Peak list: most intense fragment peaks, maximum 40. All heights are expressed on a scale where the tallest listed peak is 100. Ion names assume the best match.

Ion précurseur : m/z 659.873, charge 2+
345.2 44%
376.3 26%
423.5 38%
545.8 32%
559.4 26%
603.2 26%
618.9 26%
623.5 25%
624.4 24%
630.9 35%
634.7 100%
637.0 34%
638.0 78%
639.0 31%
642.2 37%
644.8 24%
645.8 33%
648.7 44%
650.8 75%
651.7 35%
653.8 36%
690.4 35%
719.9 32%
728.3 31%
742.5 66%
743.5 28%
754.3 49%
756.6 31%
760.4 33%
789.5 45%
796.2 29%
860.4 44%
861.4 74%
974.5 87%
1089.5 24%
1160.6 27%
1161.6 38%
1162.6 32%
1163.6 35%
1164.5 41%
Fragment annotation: y8 (760.4), y9 +T (861.4), y10 +I (974.5), b3 +(+229.16)-DIT (559.4), b4 +M (690.4), b5 +V (789.5), b6 +A (860.4), y3 or b1 (345.2), p-H2O^2+ (650.8)
What it could be:
1) (+229.16)-DITMVAGGLGR, probability 0.99
PTMs: a TMT 6/10/11-plex tag on the N-terminus
Elemental formula: C53[13C]4H100N15[15N]O17S
Calculated monoisotopic mass: 1317.7278 Da
Share of listed intensity explained: 29%
Bond coverage: 6 of 10
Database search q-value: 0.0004
Protein: V-type proton ATPase subunit S1 (Atp6ap1, Q9R1Q9)
Location: 226-236
Organism: Mus musculus
Observed mass: 1317.731 Da

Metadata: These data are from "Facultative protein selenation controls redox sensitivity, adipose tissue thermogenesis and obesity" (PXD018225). This one is from Mus musculus. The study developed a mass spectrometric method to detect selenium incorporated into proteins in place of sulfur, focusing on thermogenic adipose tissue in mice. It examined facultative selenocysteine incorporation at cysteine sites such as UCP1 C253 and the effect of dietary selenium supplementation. The digest was prepared with trypsin. Mass spectrometer LTQ Orbitrap Velos, fragmentation CID. Fragment masses are of low resolution, good to about 0.5 m/z.